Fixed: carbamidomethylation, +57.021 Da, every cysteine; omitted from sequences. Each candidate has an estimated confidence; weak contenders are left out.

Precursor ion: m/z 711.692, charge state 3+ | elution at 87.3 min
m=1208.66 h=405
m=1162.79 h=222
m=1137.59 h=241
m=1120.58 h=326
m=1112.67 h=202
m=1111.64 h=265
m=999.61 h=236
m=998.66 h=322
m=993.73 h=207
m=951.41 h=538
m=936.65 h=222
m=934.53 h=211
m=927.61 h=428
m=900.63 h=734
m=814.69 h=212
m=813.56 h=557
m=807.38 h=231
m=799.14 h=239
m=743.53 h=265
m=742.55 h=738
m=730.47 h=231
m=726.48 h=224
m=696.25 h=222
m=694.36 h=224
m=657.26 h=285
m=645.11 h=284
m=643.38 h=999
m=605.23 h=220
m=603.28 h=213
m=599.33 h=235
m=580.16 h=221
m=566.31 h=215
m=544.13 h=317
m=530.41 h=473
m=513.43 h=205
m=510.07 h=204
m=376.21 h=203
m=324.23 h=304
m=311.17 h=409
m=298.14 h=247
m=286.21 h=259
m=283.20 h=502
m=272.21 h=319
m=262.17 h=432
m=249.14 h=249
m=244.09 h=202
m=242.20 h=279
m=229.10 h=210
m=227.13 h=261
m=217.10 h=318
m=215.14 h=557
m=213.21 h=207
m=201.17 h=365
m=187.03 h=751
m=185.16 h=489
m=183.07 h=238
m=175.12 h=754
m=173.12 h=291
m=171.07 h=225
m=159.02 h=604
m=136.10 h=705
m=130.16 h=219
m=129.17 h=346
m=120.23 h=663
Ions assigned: 120.23 (immonium F), 175.12 (y1), 201.17 (y3++), 244.09 (b2-H2O), 262.17 (b2), 513.43 (y4-NH3), 530.41 (y4), 544.13 (b9++), 643.38 (y5), 657.26 (b5), 696.25 (b12++), 742.55 (y6), 743.53 (y6 M+1), 807.38 (y14++), 813.56 (y7), 814.69 (y7 M+1), 900.63 (y8), 936.65 (y16++), 993.73 (y17++), 1162.79 (y10)
Candidate sequences: {"FNEEHADKDFSAVIELLR": 0.99}
Chemical formula: C95H145N25O31; Calculated monoisotopic mass: 2132.0538 Da; Cleavages seen: 13 of 17; Protein: 3-hydroxyisobutyrate dehydrogenase (mmsB, A0QSJ0); Position in protein: 272-289

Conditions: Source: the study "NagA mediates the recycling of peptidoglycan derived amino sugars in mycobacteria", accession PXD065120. The analysed material came from Mycolicibacterium smegmatis. Whole-cell proteomics of Mycobacterium smegmatis wild type and a nagA deletion mutant grown in 7H9 medium to mid-exponential phase. The study asks how loss of the GlcNAc-6-P deacetylase NagA changes cell wall related protein abundance. Recorded for this sample: material: whole cells; medium: Middlebrook 7H9; time: mid-exponential phase (OD600 0.8); genotype: wild type. Digestion: trypsin. Spectra were acquired on Orbitrap Fusion. Fragment m/z values are accurate only to about 0.5.